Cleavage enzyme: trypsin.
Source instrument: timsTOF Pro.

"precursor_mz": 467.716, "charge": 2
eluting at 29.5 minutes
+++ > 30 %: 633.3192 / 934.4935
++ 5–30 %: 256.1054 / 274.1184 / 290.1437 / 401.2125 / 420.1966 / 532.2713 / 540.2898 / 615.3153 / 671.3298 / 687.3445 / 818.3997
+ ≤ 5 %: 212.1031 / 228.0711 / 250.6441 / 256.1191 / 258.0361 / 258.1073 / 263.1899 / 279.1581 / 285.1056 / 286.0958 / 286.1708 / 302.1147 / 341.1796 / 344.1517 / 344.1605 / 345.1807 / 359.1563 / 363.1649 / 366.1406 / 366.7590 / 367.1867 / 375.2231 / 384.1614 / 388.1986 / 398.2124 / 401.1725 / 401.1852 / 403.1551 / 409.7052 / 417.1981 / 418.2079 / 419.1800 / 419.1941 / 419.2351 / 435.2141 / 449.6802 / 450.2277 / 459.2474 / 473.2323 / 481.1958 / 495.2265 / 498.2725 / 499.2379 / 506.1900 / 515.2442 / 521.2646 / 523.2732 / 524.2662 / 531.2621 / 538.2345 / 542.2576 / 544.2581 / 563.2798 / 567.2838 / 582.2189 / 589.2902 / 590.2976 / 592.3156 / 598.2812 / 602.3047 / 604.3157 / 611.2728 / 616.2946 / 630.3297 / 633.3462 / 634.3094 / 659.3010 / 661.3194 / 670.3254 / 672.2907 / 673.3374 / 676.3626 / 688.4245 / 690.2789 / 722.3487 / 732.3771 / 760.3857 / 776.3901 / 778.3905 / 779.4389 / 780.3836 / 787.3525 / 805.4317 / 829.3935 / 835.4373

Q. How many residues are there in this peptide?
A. 7 amino acid residues.

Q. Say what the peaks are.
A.
m/z 290.1437: y2 +DR
m/z 419.1941: y3 +E
m/z 532.2713: y4 +L
m/z 633.3192: y5 +T
m/z 302.1147: b2 +DW
m/z 403.1551: b3 +T
m/z 401.1725: y3-H2O
m/z 515.2442: y4-NH3
m/z 615.3153: y5-H2O
m/z 616.2946: y5-NH3
m/z 274.1184: a2

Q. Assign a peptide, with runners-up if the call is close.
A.
#1 DWTLEDR (probable, 95%)